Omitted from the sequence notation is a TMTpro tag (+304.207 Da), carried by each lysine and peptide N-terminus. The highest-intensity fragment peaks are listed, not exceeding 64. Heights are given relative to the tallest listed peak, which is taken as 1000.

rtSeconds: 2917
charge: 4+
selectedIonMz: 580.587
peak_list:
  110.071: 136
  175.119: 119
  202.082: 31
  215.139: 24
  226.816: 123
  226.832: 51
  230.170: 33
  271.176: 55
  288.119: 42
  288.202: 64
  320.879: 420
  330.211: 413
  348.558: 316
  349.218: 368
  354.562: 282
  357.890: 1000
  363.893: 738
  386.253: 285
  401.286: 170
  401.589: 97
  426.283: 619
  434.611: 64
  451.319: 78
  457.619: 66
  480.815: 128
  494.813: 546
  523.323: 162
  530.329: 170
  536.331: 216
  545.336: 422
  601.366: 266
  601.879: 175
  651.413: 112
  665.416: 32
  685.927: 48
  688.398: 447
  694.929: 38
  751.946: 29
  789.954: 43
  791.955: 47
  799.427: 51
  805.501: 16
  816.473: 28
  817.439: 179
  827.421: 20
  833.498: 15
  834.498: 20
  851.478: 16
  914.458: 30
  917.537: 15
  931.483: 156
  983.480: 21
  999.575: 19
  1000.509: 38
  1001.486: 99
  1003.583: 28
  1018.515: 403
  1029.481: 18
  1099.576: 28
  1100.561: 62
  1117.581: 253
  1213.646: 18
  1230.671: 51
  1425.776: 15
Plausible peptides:
1. KNHTIVSNESAEIIR - 99%
PTMs: only the fixed ones
Molecular formula: C88[13C]14H173N25[15N]4O31
Monoisotopic mass: 2318.3203 Da
Share of listed intensity explained: 64%
Bond coverage: 13 of 14
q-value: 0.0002
Stretches of unproven order: K1-N2
Fragment ions: {"110.071": "imm(H)", "175.119": "y1", "202.082": "internal SN", "215.139": "internal TI", "271.176": "y2-NH3", "288.119": "internal ESA", "288.202": "y2", "330.211": "b3+++", "363.893": "b4+++", "401.286": "y3", "401.589": "b5+++", "426.283": "b2++", "434.611": "b6+++", "494.813": "b3++", "530.329": "y4", "536.331": "b4-H2O++", "545.336": "b4++", "601.366": "y5", "601.879": "b5++", "651.413": "b6++", "685.927": "b7-H2O++", "688.398": "y6", "694.929": "b7++", "751.946": "b8++", "799.427": "y7-H2O", "816.473": "b9++", "817.439": "y7", "851.478": "b10-NH3++", "914.458": "y8-NH3", "931.483": "y8", "1000.509": "y9-H2O", "1001.486": "y9-NH3", "1018.515": "y9", "1099.576": "y10-H2O", "1100.561": "y10-NH3", "1117.581": "y10", "1213.646": "y11-NH3", "1230.671": "y11"}

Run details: Proteins were subjected to digestion with trypsin. MS used: Orbitrap Fusion Lumos.